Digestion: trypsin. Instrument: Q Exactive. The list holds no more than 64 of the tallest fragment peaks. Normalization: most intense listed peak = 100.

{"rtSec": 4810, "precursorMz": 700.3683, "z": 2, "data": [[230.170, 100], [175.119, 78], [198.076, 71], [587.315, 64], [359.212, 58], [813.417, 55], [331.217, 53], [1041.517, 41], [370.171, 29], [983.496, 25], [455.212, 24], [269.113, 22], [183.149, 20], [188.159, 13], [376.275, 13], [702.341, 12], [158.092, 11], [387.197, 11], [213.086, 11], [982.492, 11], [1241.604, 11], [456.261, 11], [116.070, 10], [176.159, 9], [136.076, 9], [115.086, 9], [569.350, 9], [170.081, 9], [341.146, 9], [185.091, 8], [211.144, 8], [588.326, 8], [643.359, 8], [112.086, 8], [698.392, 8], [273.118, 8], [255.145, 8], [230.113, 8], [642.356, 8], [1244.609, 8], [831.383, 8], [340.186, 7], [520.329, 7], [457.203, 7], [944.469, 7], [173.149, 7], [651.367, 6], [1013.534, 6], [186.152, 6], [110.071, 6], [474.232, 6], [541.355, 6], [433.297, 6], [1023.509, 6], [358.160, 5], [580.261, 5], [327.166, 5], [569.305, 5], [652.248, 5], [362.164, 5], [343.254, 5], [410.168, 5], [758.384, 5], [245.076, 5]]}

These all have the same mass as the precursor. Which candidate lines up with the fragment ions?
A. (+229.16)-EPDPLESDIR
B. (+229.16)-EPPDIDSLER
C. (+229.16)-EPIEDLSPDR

C = (+229.16)-EPIEDLSPDR. The b and y ion matches total 5 for A, 6 for B and 14 for C.

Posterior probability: 0.99
What each peak is: intact tag at 230.17, y1 at 175.12, y5 at 587.32, b1 at 359.21, b5 at 813.42, a1 at 331.22, y9 at 1041.52, y3-NH3 at 370.17, int(PIED) at 455.21, int(PI-CO) at 183.15, y6 at 702.34, y1-NH3 at 158.09, y3 at 387.20, int(PD) at 213.09, b2 at 456.26, b3 at 569.35, int(SP) at 185.09, int(PI) at 211.14, imm. R-NH3 at 112.09, b4 at 698.39, y2-NH3 at 273.12, y7 at 831.38, int(PIE) at 340.19, y4-NH3 at 457.20, y8 at 944.47, b7 at 1013.53, y4 at 474.23, a3 at 541.36, y9-H2O at 1023.51, int(IED) at 358.16, y5-H2O at 569.31, int(ED) at 245.08